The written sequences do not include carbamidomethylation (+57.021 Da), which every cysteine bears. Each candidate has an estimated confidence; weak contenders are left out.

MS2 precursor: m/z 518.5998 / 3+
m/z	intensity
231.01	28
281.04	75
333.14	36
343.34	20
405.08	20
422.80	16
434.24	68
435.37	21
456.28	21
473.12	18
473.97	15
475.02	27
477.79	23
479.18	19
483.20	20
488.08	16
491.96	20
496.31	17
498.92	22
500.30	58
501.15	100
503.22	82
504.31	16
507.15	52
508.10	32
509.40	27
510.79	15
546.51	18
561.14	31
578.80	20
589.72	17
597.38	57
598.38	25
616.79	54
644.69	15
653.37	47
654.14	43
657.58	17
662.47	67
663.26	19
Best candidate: TEEQKVELYTASR - almost certain
Chemical formula: C66H108N18O25
Share of listed intensity explained: 29%
Precursor neutral mass: 1552.778 Da
Matched peaks: 434.24 = y4, 662.47 = y11 2+, 597.38 = y5, 333.14 = y3, 561.14 = b9 2+, 231.01 = b2, 598.38 = y5 M+1, 435.37 = y4 M+1, 479.18 = b8 2+ or y12-H2O 3+, 422.80 = b7 2+, 488.08 = b4

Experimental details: Proteins were cut into peptides with trypsin. The instrument was LTQ Orbitrap Elite. Fragment tolerance: 0.5 m/z.